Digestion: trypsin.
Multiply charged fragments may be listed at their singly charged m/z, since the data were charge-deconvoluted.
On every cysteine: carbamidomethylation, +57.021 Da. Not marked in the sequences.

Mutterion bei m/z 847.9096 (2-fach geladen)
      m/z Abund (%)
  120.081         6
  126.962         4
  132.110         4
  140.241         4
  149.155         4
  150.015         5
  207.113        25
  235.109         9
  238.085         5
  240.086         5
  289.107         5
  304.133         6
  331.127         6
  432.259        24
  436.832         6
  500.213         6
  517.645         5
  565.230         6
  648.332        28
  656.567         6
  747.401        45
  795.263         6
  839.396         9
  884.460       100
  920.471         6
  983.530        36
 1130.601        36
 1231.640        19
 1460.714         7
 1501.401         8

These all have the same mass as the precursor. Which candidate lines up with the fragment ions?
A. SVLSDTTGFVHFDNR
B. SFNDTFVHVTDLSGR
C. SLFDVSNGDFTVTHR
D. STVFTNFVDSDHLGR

Final answer: B, SFNDTFVHVTDLSGR.

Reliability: very strong, 99%
Identified fragments: 432.259 [y4], 648.332 [y6], 747.401 [y7], 884.460 [y8], 983.530 [y9], 1130.601 [y10], 1231.640 [y11], 1460.714 [y13], 235.109 [b2], 565.230 [b5], 207.113 [a2], 839.396 [prec-17(2+)], 331.127 [int(NDT)], 120.081 [immonium F]